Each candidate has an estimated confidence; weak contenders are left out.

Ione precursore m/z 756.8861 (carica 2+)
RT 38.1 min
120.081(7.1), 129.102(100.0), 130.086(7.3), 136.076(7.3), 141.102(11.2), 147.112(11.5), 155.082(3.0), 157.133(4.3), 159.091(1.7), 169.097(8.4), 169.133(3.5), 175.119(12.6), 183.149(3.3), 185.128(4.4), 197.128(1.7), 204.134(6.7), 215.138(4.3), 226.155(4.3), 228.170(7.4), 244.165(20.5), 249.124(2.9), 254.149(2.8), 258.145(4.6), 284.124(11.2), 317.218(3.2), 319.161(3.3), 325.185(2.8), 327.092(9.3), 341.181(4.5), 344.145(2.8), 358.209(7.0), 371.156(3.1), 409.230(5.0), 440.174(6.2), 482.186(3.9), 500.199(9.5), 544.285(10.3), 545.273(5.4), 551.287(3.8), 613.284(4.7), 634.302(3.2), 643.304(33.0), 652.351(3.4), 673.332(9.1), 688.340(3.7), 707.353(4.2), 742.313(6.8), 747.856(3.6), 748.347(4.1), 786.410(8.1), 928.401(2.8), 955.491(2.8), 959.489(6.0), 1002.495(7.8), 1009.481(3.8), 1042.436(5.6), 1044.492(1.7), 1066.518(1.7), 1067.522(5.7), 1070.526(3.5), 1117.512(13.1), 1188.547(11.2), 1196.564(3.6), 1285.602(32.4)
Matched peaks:
147.11 → y1 +K
244.17 → y2 +P
358.21 → y3 +N
544.29 → y4 +W
673.33 → y5 +E
786.41 → y6 +I
1002.50 → y8 +SE
1117.51 → y9 +D
1188.55 → y10 +A
1285.60 → y11 +P
643.30 → y11²⁺
707.35 → y12²⁺ +K
228.17 → b2 +VK
129.10 → y1-H2O
130.09 → y1-NH3
226.16 → y2-H2O
341.18 → y3-NH3
634.30 → y11-H2O²⁺
284.12 → int(PAD)
371.16 → int(PADS)
500.20 → int(PADSE)
613.28 → int(PADSEI)
159.09 → immonium W
Best match: VKPADSEIEWNPK
Confidence: 0.99
Other candidates: none in contention
Cleavages seen: 11 of 12; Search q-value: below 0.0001; Species: Mus musculus; Observed mass: 1511.758 Da; Residues the ladder does not order: S6-E7

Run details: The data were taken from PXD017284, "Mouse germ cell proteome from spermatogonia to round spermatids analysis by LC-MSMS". The sample was taken from Mus musculus. Recorded for this sample: material: male germ cells; time: round spermatids; fraction: fraction 1. Digestion was done with trypsin. Setup: Q Exactive HF, HCD.